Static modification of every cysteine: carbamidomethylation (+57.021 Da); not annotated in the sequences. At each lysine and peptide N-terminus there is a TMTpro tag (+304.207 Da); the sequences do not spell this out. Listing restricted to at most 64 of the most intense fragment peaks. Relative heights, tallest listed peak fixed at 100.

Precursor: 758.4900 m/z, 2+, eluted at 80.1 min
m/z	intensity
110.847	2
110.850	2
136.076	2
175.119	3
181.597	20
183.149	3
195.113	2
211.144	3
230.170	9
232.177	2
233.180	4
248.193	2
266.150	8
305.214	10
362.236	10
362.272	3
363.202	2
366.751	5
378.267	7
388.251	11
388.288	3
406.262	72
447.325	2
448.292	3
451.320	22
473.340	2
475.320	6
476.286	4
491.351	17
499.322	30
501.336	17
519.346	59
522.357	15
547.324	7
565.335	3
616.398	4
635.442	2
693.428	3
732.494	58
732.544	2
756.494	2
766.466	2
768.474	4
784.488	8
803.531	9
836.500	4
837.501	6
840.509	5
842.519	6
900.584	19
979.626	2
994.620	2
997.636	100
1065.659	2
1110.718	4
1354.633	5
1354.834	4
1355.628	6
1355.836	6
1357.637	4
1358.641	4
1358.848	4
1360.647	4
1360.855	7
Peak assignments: y1 451.320, y2 522.357, y3 635.442, y4 732.494, y4^2 366.751, y5 803.531, y6 900.584, y7 997.636, y7^2 499.322, y8 1110.718, b1 406.262, b2 519.346, b3 616.398, b5 784.488, b7 994.620, b8 1065.659, b2-H2O 501.336, a1 378.267, a2 491.351, a5 756.494, internal-IP-CO 183.149, internal-PP 195.113, internal-IP 211.144, internal-PPA 266.150, internal-PPAP 363.202, internal-PPAPL 476.286, internal-PPAPLA 547.324, cleaved tag 305.214
Rank 1: TIPPAPLAK - 0.99
Modifications: only the fixed ones
Chemical formula: C59[13C]14H124N12[15N]4O17
Calculated monoisotopic mass: 1514.9681 Da
Precursor error: -1.8 ppm
Explained intensity: 75%
From protein: Hydroxymethylglutaryl-CoA synthase, mitochondrial (Hmgcs2, P54869)
Location: 38-46
Taxon: Mus musculus
Observed mass: 1514.965 Da
Termini: one end was not made by the enzyme
Order not fixed by the main ion series: none

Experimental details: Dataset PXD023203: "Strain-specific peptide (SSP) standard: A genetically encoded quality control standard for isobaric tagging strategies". In terms of species, the sample is from Mus musculus. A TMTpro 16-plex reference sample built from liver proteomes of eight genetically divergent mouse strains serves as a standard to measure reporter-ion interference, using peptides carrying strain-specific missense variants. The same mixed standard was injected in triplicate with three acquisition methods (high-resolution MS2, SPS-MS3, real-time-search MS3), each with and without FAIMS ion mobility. The proteins were cleaved with trypsin. MS2 spectra: HCD, acquired on Orbitrap Eclipse.